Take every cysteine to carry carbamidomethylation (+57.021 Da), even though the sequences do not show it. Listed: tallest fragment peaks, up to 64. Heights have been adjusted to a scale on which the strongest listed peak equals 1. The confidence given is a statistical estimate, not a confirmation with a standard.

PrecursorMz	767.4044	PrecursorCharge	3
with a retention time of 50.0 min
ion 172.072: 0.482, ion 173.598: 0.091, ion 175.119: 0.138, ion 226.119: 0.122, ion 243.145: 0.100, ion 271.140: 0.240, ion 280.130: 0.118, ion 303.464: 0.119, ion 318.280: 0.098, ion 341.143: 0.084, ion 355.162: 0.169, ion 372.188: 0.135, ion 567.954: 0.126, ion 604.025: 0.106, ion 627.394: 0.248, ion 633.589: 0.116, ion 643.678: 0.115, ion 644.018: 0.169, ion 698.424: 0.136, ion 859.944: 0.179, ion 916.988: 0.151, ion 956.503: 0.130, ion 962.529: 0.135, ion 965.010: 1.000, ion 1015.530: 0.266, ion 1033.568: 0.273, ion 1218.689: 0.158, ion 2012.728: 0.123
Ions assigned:
ion	m/z
y17 2+	965.010
b2	172.072
y9	1033.568
y18 2+	1015.530
y5	627.394
b3	271.140
y15 2+	859.944
b4-NH3	355.162
y11	1218.689
y1	175.119
y6	698.424
y8	962.529
b4	372.188
y17-NH3 2+	956.503
a3	243.145
Ranked matches:
1. GNVTPIQQDEGKATYAPNIKR 0.99
PTMs: none
Mass error: -0.3 ppm
Cleavages seen: 10 of 20
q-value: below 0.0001
Protein's organism: Bacillus atrophaeus
Observed mass: 2299.191 Da
Residues the ladder does not order: G1-N2, P5-I6, Q7-E10, G11-K12, T14-Y15, P17-K20

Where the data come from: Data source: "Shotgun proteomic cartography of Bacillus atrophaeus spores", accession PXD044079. This one is from Bacillus atrophaeus ATCC 9372. Sample conditions: strain: ATCC 9372; material: spores; extract: SDS-PAGE single band, trypsin digest. Protein cleavage by trypsin. Spectra from Q Exactive HF.